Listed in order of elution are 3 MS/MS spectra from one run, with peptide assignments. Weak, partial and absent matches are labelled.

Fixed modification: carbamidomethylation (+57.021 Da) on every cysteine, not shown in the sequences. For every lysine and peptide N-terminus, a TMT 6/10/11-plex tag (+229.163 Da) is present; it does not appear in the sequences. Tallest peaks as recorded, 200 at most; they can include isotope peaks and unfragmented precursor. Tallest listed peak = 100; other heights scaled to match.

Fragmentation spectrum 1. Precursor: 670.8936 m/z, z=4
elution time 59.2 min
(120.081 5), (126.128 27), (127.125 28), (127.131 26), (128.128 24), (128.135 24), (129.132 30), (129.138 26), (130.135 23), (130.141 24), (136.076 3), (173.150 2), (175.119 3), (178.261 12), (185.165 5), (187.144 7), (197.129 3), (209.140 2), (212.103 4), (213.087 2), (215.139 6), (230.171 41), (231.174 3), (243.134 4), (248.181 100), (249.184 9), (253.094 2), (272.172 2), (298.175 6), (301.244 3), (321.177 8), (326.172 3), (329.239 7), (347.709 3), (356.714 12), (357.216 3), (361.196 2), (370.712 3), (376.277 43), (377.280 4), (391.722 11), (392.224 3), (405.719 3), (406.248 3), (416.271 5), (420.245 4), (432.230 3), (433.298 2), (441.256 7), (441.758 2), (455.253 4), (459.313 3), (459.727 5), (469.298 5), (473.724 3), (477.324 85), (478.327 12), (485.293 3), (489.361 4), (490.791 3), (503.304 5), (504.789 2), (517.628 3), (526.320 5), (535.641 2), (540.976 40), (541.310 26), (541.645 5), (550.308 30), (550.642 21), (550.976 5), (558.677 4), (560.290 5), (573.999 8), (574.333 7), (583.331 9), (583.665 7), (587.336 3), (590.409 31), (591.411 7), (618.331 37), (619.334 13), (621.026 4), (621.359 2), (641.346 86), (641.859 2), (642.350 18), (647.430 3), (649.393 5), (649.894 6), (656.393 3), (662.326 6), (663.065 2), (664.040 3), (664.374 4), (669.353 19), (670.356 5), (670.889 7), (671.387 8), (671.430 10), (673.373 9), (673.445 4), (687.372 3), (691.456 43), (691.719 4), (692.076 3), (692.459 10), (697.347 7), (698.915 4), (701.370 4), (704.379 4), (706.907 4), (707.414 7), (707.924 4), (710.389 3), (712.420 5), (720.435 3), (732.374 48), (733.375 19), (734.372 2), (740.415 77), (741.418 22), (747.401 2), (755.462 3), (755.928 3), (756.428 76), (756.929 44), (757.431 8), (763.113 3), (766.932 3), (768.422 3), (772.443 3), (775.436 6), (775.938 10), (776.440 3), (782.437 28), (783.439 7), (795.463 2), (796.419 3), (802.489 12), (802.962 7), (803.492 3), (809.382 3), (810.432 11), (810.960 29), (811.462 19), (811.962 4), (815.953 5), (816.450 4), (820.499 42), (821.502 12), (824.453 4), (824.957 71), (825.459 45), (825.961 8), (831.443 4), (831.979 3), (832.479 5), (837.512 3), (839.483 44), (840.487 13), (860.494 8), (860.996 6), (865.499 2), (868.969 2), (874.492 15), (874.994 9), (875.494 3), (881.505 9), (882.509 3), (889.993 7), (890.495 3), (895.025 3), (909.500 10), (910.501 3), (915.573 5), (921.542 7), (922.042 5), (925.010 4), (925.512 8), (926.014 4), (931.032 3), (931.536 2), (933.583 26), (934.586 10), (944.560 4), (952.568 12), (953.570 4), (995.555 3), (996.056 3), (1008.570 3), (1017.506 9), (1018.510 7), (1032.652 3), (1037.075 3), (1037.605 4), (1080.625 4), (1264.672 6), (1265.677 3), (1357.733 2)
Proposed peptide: Q[Ammonia-loss]KGDVVLQSDHVIETLTK, 65%; or QKGDVVLQ[Ammonia-loss]SDHVIETLTK, 5%
Localization is not certain.
Annotation, taking the likeliest candidate:
- reporter ion, 126.13
- reporter ion, 127.13
- reporter ion, 127.13
- reporter ion, 128.13
- reporter ion, 128.14
- reporter ion, 129.13
- reporter ion, 129.14
- reporter ion, 130.14
- reporter ion, 130.14
- cleaved tag, 230.17
- cleaved tag iso1, 231.17
- y1, 376.28
- y1 iso1, 377.28
- y2-H2O, 459.31
- y2, 477.32
- y2 iso1, 478.33
- b5^2, 485.29
- b11^3, 550.31
- b11^3 iso1, 550.64
- b11^3 iso2, 550.98
- b12^3, 583.33
- b12^3 iso1, 583.67
- y3, 590.41
- y3 iso1, 591.41
- b13^3, 621.03
- b13^3 iso1, 621.36
- b14^3, 664.04
- b14^3 iso1, 664.37
- prec^4, 670.89
- y4-H2O, 673.45
- y4, 691.46
- y4 iso1, 692.46
- b9^2, 698.92
- b10^2, 756.43
- b10^2 iso1, 756.93
- b10^2 iso2, 757.43
- y5-H2O, 802.49
- y5-H2O iso1, 803.49
- b11-H2O^2, 815.95
- b11-H2O^2 iso1, 816.45
- y5, 820.50
- y5 iso1, 821.50
- b11^2, 824.96
- b11^2 iso1, 825.46
- b11^2 iso2, 825.96
- b12^2, 874.49
- b12^2 iso1, 874.99
- b12^2 iso2, 875.49
- y6-H2O, 915.57
- b13^2, 931.03
- b13^2 iso1, 931.54
- y6, 933.58
- y6 iso1, 934.59
- b14^2, 995.56
- b14^2 iso1, 996.06
- y7, 1032.65
- b15-H2O^2, 1037.08

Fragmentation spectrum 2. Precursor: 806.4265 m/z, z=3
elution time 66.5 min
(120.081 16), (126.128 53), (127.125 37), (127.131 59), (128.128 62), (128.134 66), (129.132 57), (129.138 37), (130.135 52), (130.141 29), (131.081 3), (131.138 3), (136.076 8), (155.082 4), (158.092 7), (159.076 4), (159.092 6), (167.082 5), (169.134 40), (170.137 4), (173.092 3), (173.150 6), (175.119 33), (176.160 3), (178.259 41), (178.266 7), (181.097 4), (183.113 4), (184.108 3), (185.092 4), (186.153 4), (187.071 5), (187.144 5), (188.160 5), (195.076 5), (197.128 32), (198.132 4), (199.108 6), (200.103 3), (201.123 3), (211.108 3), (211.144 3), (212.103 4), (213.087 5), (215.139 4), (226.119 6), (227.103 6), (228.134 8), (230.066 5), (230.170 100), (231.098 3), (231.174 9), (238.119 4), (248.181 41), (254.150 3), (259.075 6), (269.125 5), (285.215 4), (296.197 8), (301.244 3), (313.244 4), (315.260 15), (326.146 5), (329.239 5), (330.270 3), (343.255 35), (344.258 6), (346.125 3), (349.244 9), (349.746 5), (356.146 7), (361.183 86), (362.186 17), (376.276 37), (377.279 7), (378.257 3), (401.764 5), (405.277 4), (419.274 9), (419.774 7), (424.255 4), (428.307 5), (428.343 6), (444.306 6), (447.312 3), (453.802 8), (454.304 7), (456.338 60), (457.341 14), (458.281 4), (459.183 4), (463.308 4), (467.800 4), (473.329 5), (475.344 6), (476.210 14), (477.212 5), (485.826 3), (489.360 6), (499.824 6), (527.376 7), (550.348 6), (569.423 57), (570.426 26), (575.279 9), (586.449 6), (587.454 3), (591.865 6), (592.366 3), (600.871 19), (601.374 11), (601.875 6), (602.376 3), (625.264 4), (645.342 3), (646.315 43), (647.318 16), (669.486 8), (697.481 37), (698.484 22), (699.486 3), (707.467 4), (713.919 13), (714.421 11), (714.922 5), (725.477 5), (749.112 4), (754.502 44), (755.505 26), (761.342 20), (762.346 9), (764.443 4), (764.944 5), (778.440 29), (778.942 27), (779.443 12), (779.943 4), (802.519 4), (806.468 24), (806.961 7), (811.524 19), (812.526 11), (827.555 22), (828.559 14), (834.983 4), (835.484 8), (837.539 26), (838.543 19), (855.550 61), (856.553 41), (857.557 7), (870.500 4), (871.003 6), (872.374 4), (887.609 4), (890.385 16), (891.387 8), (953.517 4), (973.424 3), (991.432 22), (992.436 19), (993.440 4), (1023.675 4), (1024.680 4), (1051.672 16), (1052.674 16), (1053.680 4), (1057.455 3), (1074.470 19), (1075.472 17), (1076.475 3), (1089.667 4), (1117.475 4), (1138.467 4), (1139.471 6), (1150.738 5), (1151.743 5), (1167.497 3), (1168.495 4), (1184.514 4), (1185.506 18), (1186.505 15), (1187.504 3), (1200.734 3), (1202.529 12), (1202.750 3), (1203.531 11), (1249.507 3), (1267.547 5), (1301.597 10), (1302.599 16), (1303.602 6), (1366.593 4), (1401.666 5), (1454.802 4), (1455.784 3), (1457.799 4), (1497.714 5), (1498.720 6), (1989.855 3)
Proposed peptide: ILLQGTPVVQM[Oxidation]TEDAVDGER isolated at M+1, 99%
Modified residues: oxidation on M11 | Intensity explained: 69%
Annotation:
- reporter ion, 126.13
- reporter ion, 127.13
- reporter ion, 127.13
- reporter ion, 128.13
- reporter ion, 128.13
- reporter ion, 129.13
- reporter ion, 129.14
- reporter ion, 130.14
- reporter ion, 130.14
- internal GT-CO, 131.08
- reporter ion, 131.14
- y1-NH3, 158.09
- internal GT, 159.08
- internal PV-CO, 169.13
- internal PV-CO iso1, 170.14
- y1, 175.12
- y3^2, 181.10
- internal DA, 187.07
- internal PV, 197.13
- internal PV iso1, 198.13
- internal TP, 199.11
- internal TE-H2O, 213.09
- internal VQ, 228.13
- cleaved tag, 230.17
- internal TE, 231.10
- cleaved tag iso1, 231.17
- internal PVV, 296.20
- a1, 315.26
- b1, 343.26
- b1 iso1, 344.26
- internal TED, 346.13
- y3, 361.18
- y3 iso1, 362.19
- internal PVVQ, 424.26
- a2, 428.34
- b2, 456.34
- b2 iso1, 457.34
- y4-NH3, 459.18
- y4, 476.21
- y4 iso1, 477.21
- b3, 569.42
- b3 iso1, 570.43
- y5, 575.28
- y6, 646.32
- y6 iso1, 647.32
- a4, 669.49
- b4, 697.48
- b4 iso1, 698.48
- b4 iso2, 699.49
- b5, 754.50
- b5 iso1, 755.51
- y7, 761.34
- y7 iso1, 762.35
- a6, 827.56
- a6 iso1, 828.56
- b6-H2O, 837.54
- b6-H2O iso1, 838.54
- b6, 855.55
- b6 iso1, 856.55
- b6 iso2, 857.56
- y8-H2O, 872.37
- y8, 890.39
- y8 iso1, 891.39
- y9-H2O, 973.42
- y9, 991.43
- y9 iso1, 992.44
- y9 iso2, 993.44
- a8, 1023.68
- a8 iso1, 1024.68
- b8, 1051.67
- b8 iso1, 1052.67
- b8 iso2, 1053.68
- y10-CH4SO, 1074.47
- y10-CH4SO iso1, 1075.47
- y10-CH4SO iso2, 1076.48
- y10, 1138.47
- y10 iso1, 1139.47
- b9, 1150.74
- b9 iso1, 1151.74
- y11-CH4SO, 1202.53
- y11-CH4SO iso1, 1203.53
- y11-NH3, 1249.51
- y12-CH4SO, 1301.60
- y12-CH4SO iso1, 1302.60
- y12-CH4SO iso2, 1303.60
- y14-CH4SO, 1497.71
- y14-CH4SO iso1, 1498.72

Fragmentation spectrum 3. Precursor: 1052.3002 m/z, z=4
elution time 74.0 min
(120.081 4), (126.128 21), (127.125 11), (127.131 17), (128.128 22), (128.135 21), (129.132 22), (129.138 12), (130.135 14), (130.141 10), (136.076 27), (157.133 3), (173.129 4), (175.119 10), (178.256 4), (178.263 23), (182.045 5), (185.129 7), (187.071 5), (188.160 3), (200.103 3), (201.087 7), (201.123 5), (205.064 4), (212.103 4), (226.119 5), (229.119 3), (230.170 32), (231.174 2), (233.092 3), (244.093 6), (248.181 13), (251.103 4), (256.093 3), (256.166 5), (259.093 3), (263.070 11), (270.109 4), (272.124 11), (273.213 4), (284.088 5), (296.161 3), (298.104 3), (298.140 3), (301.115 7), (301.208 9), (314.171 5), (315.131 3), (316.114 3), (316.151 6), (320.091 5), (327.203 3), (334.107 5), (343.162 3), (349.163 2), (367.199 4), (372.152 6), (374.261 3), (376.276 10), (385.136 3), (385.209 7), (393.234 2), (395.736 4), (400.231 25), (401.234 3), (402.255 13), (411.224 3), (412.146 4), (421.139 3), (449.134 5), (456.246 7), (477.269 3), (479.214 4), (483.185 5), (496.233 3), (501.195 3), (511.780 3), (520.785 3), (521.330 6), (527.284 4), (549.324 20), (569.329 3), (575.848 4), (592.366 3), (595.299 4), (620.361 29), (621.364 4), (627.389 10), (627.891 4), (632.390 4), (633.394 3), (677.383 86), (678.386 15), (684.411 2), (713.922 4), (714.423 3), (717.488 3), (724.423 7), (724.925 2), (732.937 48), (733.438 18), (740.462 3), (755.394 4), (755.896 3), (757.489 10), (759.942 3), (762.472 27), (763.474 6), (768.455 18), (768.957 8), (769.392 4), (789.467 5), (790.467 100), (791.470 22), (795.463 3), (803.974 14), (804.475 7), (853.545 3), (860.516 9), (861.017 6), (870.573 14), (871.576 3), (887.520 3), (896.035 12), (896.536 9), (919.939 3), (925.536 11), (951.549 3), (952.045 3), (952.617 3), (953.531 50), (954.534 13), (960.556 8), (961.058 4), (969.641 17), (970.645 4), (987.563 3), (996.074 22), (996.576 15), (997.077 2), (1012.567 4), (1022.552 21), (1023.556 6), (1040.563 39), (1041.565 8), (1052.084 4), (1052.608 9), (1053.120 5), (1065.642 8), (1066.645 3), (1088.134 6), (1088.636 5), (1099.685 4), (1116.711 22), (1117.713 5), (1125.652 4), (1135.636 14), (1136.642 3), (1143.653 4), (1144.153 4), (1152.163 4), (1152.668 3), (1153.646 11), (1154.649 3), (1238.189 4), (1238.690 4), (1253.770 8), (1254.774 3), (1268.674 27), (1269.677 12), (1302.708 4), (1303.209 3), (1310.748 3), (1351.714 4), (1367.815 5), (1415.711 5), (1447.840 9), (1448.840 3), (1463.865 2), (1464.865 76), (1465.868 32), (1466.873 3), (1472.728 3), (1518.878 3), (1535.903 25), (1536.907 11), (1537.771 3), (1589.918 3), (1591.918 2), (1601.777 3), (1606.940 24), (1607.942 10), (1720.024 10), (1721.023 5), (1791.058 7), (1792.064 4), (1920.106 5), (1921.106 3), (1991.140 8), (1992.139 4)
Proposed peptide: ATFAGLYSLDM[Oxidation]GEEGDQAIAEALAAPNHFVLKPQR isolated at M+1, 99%
Modified residues: oxidation on M11 | Intensity explained: 89% | Taxon: Cricetulus griseus
Annotation:
- immonium F, 120.08
- reporter ion, 126.13
- reporter ion, 127.13
- reporter ion, 127.13
- reporter ion, 128.13
- reporter ion, 128.14
- reporter ion, 129.13
- reporter ion, 129.14
- reporter ion, 130.14
- reporter ion, 130.14
- immonium Y, 136.08
- internal AI-CO, 157.13
- internal SL-CO, 173.13
- y1, 175.12
- internal AI, 185.13
- internal GE, 187.07
- internal QA, 200.10
- internal AE, 201.09
- internal SL, 201.12
- internal M[Oxidation]G, 205.06
- internal PN, 212.10
- internal PQ, 226.12
- internal LD, 229.12
- cleaved tag, 230.17
- cleaved tag iso1, 231.17
- internal YS-H2O, 233.09
- internal DQ, 244.09
- internal YS, 251.10
- internal AIA, 256.17
- internal EE, 259.09
- internal DM[Oxidation], 263.07
- internal AEA, 272.12
- a1, 273.21
- internal IAE-H2O, 296.16
- internal GEE-H2O, 298.10
- internal SLD-H2O, 298.14
- internal GDQ, 301.12
- b1, 301.21
- internal IAE, 314.17
- internal DQA, 315.13
- internal GEE, 316.11
- internal SLD, 316.15
- internal DM[Oxidation]G, 320.09
- internal ALAA, 327.20
- internal M[Oxidation]GE, 334.11
- internal PNH, 349.16
- internal GDQA, 372.15
- a2, 374.26
- internal AIAE, 385.21
- y3, 400.23
- y3 iso1, 401.23
- b2, 402.26
- internal DM[Oxidation]GE, 449.13
- internal LYSL, 477.27
- internal YSLD, 479.21
- internal PNHF, 496.23
- a3, 521.33
- b3, 549.32
- a4, 592.37
- internal PNHFV, 595.30
- b4, 620.36
- b4 iso1, 621.36
- y8^2, 627.39
- y8^2 iso1, 627.89
- b5, 677.38
- b5 iso1, 678.39
- y9^2, 684.41
- internal FVLK, 717.49
- y10-NH3^2, 724.42
- y10-NH3^2 iso1, 724.93
- y10^2, 732.94
- y10^2 iso1, 733.44
- y4-NH3, 740.46
- y4, 757.49
- y11-NH3^2, 759.94
- a6, 762.47
- a6 iso1, 763.47
- y11^2, 768.46
- y11^2 iso1, 768.96
- b6, 790.47
- b6 iso1, 791.47
- y12-NH3^2, 795.46
- y12^2, 803.97
- y12^2 iso1, 804.48
- y5-NH3, 853.55
- y13^2, 860.52
- y13^2 iso1, 861.02
- y5, 870.57
- y5 iso1, 871.58
- y14-NH3^2, 887.52
- y14^2, 896.04
- y14^2 iso1, 896.54
- a7, 925.54
- y15-H2O^2, 951.55
- y15-H2O^2 iso1, 952.05
- y6-NH3, 952.62
- b7, 953.53
- b7 iso1, 954.53
- y15^2, 960.56
- y15^2 iso1, 961.06
- y6, 969.64
- y6 iso1, 970.65
- y16-NH3^2, 987.56
- y16^2, 996.07
- y16^2 iso1, 996.58
- y16^2 iso2, 997.08
- a8, 1012.57
- b8-H2O, 1022.55
- b8-H2O iso1, 1023.56
- b8, 1040.56
- b8 iso1, 1041.57
- y18^2, 1088.13
- y18^2 iso1, 1088.64
- y7-NH3, 1099.69
- y7, 1116.71
- y7 iso1, 1117.71
- a9, 1125.65
- b9-H2O, 1135.64
- b9-H2O iso1, 1136.64
- y19-NH3^2, 1143.65
- y19-NH3^2 iso1, 1144.15
- y19^2, 1152.16
- y19^2 iso1, 1152.67
- b9, 1153.65
- b9 iso1, 1154.65
- y21^2, 1238.19
- y21^2 iso1, 1238.69
- y8, 1253.77
- y8 iso1, 1254.77
- b10, 1268.67
- b10 iso1, 1269.68
- y22^2, 1302.71
- y22^2 iso1, 1303.21
- b11-CH4SO, 1351.71
- y9, 1367.82
- b11, 1415.71
- y10-NH3, 1447.84
- y10-NH3 iso1, 1448.84
- y10, 1464.87
- y10 iso1, 1465.87
- y10 iso2, 1466.87
- b12, 1472.73
- y11-NH3, 1518.88
- y11, 1535.90
- y11 iso1, 1536.91
- b13-CH4SO, 1537.77
- y12-NH3, 1589.92
- b13, 1601.78
- y12, 1606.94
- y12 iso1, 1607.94
- y13, 1720.02
- y13 iso1, 1721.02
- y14, 1791.06
- y14 iso1, 1792.06
- y15, 1920.11
- y15 iso1, 1921.11
- y16, 1991.14
- y16 iso1, 1992.14

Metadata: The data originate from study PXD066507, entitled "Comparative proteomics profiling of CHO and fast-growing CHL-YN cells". The specimen is from Cricetulus griseus. The sample: tmt channels: CHO-K1-IgG cells, CHL-YN-IgG cells, lung tissue (triplicates); fraction: 12. Enzymatic digestion was performed using trypsin. Mass spectrometer Orbitrap Fusion Lumos, fragmentation HCD.